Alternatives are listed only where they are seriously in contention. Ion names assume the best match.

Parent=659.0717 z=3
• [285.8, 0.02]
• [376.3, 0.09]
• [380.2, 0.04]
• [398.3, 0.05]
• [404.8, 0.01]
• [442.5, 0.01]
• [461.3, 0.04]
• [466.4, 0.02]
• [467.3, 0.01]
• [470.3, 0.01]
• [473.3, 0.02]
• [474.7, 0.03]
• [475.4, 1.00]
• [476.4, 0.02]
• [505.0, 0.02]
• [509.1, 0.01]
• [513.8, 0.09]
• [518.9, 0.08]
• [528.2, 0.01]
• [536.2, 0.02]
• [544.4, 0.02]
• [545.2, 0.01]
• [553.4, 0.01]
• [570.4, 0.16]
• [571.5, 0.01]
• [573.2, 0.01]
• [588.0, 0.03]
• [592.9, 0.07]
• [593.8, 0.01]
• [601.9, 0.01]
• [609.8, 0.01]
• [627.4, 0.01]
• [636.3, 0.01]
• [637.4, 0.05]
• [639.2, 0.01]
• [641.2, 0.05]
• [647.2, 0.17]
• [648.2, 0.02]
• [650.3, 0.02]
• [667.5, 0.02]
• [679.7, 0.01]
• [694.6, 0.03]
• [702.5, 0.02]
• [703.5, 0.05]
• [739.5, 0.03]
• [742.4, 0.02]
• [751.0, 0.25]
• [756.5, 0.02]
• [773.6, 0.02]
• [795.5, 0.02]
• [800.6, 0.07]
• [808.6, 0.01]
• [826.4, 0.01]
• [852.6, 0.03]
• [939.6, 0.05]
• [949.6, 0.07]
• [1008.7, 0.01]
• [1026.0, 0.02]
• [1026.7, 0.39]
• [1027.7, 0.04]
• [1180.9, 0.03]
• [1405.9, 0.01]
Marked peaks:
376.3 y1
473.3 y2
570.4 y3
285.8 y3++
795.5 y5
398.3 y5++
852.6 y6
949.6 y7
475.4 y7++
518.9 y8++
739.5 b5
939.6 b7
1026.7 b8
513.8 b8++
1180.9 b10
703.5 b12++
800.6 b14++
461.3 b7-H2O++
694.6 b12-H2O++
571.5 y3 iso1
1027.7 b8 iso1
Sequences that fit:
- [TMT6plex]-VLPSISLSPGPQPPK[TMT6plex] - very high
Calculated mass: 1974.1919 Da | Intensity explained: 67% | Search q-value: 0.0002 | Source protein: Cell cycle checkpoint control protein RAD9A (RAD9A, Q99638) | Taxon: Homo sapiens | Stretches of unproven order: V1-I5, S6-L7, P11-Q12

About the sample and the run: Taxonomy: Homo sapiens. Sample details: run type: fraction series; strain: Jurkat; material: cells; health: T-cell acute lymphoblastic leukemia cell line; time: 4 hours; tmt channels: vehicle (DMSO) x3, ALV1 1 µM, ALV2 1 µM; fraction: 23. Proteolytic enzyme: trypsin. Mass spectrometer: Orbitrap Fusion Lumos. Fragmentation method: CID. Low-resolution MS/MS; allow 0.5 m/z on fragment masses.